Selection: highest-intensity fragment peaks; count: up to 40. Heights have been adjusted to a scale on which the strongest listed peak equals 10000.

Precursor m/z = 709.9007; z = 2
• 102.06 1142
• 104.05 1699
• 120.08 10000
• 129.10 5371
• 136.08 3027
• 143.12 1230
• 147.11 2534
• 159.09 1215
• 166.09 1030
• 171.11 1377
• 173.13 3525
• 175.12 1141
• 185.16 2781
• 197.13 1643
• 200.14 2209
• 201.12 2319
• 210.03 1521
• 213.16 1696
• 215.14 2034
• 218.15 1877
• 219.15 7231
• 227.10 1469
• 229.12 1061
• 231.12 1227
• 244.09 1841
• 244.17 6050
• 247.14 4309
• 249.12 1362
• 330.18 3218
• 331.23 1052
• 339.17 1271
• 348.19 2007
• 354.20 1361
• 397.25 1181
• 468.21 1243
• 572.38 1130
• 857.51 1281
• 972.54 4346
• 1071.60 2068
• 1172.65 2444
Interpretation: VFTVDDAVQLIAK - 99%
Mods: none
Chemical formula: C65H107N15O20
Precursor error: +3.6 ppm
Matched intensity: 59%
Protein match: Acyl carrier protein (PLOB_00018998, A0ABN8REG9)
Residues: 135-147
Protein's organism: Porites lobata
Precursor neutral mass: 1417.787 Da
Marked peaks: 147.11 is y1; 218.15 is y2; 331.23 is y3; 572.38 is y5; 857.51 is y8; 972.54 is y9; 1071.60 is y10; 1172.65 is y11; 247.14 is b2; 348.19 is b3; 129.10 is y1-H2O; 200.14 is y2-H2O; 201.12 is y2-NH3; 330.18 is b3-H2O; 219.15 is a2; 143.12 is internal AV-CO; 171.11 is internal AV; 249.12 is internal FT; 120.08 is imm F

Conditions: The biological material was derived from Porites lobata. Experimental condition: material: coral fragment; extract: host S9 post-mitochondrial protein fraction, tryptic digest. Protease for the digest: trypsin. Acquisition details: instrument Q Exactive, fragmentation HCD.